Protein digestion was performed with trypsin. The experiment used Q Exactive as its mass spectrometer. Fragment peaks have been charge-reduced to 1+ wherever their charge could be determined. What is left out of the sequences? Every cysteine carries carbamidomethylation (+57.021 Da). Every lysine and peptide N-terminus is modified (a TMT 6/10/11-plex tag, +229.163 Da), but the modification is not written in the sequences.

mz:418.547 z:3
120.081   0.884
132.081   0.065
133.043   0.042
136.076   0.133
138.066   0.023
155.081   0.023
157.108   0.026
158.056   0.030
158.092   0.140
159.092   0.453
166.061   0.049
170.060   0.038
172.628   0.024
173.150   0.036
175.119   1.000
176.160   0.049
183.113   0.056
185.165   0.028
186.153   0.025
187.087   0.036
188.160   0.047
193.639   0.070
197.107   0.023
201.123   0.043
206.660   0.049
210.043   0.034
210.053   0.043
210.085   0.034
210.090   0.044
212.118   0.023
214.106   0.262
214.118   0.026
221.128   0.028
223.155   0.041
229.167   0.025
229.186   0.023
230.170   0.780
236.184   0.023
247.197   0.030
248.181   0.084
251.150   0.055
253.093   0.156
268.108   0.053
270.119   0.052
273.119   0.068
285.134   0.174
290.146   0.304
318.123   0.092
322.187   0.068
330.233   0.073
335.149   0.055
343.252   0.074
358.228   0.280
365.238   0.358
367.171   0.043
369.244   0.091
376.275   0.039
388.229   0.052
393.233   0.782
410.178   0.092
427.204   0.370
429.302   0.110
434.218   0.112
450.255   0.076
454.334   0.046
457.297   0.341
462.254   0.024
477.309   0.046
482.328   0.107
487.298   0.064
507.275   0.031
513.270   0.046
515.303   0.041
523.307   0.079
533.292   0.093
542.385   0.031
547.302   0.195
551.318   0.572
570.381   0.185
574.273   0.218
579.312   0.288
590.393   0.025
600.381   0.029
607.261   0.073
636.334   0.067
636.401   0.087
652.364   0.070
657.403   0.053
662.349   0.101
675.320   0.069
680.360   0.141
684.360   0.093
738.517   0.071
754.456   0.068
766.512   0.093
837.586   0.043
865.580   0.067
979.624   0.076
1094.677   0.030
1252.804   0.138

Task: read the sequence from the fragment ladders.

With m/z 418.547 and charge 3+, the precursor has a neutral mass of 1252.619 Da.

The y ions, taken from the C-terminus, build up from water plus a proton (19.018):
y1 175.119: +156.101 = R
y2 290.146: +115.027 = D
y3 427.204: +137.058 = H
y4 574.273: +147.069 = F
y5 675.320: +101.047 = T
Last y -> MH+ (whole peptide): 578.31 = perhaps W + Y, after taking off the terminal +229.16 (order unknown)

The b-ion series, read from the N-terminus, with a start of 1.007 (one proton):
b1 393.233: +392.226 = Y with the terminal +229.16
b2 579.312: +186.079 = W
b3 680.360: +101.048 = T

YWTFHDR, calculated mass 1252.619 Da, is the peptide that was matched.

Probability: 99%
Fragment ions: 175.119 y1, 290.146 y2, 427.204 y3, 214.106 y3(2+), 574.273 y4, 675.320 y5, 393.233 b1, 579.312 b2, 680.360 b3, 157.108 y1-H2O, 158.092 y1-NH3, 273.119 y2-NH3, 410.178 y3-NH3, 662.349 b3-H2O, 365.238 a1, 551.318 a2, 652.364 a3, 253.093 int HD, 285.134 int FH, 120.081 imm F, 136.076 imm Y, 159.092 imm W, 230.170 cleaved tag